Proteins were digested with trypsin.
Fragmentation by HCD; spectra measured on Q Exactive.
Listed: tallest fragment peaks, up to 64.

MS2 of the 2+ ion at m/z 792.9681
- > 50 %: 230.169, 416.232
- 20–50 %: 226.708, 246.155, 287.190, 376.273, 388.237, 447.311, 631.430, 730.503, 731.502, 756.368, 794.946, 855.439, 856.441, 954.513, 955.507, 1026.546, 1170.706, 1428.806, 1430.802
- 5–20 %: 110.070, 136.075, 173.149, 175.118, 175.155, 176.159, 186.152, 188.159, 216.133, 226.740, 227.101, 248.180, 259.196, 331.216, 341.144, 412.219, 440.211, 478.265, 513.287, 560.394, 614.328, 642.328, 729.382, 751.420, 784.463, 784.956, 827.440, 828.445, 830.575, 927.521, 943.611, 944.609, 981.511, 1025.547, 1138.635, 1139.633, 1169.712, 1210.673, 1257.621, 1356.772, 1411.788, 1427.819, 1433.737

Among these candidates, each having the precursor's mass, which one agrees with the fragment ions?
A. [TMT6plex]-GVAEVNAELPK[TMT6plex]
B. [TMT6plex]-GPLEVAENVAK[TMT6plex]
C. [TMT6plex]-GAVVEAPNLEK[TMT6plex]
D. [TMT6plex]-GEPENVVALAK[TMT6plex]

D
Matched b and y fragment ions: 2 for A, 4 for B, 2 for C and 16 for D.

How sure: 99%
Peak assignments: 230.169 cleaved tag | 259.196 a1 | 287.190 b1 | 341.144 internal PEN | 376.273 y1 | 388.237 a2 | 416.232 b2 | 440.211 internal PENV | 447.311 y2 | 513.287 b3 | 560.394 y3 | 614.328 a4 | 631.430 y4 | 642.328 b4 | 730.503 y5 | 756.368 b5 | 784.463 precursor-NH3^2 | 784.956 precursor-NH3^2 iso1 | 827.440 a6 | 855.439 b6 | 943.611 y7 | 954.513 b7 | 1025.547 b8 | 1138.635 b9 | 1169.712 y9